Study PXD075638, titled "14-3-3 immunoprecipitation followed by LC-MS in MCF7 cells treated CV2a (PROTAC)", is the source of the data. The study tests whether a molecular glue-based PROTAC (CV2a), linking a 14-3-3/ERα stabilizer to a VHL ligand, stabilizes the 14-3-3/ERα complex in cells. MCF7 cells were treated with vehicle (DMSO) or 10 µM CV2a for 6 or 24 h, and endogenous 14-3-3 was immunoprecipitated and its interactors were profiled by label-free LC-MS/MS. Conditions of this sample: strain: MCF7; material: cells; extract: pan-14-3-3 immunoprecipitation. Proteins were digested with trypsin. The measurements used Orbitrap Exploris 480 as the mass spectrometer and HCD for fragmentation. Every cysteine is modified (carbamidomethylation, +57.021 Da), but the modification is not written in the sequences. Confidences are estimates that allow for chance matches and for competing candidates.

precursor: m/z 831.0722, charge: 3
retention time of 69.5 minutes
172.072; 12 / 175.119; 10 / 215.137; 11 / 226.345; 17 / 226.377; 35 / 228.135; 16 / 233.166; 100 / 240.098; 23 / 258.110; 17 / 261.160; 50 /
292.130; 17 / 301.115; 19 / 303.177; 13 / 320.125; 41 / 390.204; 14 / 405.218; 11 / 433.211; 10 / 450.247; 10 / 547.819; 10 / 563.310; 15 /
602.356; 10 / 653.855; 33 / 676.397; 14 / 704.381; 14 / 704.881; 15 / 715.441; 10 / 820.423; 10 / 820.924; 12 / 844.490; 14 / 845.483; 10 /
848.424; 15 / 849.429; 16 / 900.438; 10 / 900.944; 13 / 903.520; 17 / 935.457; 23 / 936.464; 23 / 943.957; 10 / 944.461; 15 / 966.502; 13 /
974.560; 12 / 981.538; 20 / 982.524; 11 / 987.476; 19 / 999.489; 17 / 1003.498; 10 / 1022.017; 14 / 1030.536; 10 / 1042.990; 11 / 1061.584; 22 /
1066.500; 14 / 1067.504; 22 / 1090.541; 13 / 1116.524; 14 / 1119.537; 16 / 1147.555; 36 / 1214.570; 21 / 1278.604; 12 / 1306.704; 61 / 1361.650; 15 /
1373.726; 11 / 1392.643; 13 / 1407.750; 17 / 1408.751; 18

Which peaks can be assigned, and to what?
602.356,y5
715.441,y6 +L
844.490,y7 +E
981.538,y8 +H
547.819,y9(2+) +I
1306.704,y11 +PD
653.855,y11(2+)
1407.750,y12 +T
704.381,y12(2+)
820.423,y14(2+) +TM
900.438,y15(2+) +C
943.957,y16(2+) +S
987.476,y17(2+) +S
261.160,b2 +FL
390.204,b3 +E
1042.990,y18-17(2+)
233.166,a2
704.881,y12(2+) isotope
820.924,y14(2+) isotope
900.944,y15(2+) isotope
944.461,y16(2+) isotope
1408.751,y12 isotope

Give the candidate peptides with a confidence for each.
FLEQSSCTMTPDIHELVENIK
Confidence in the match: 0.90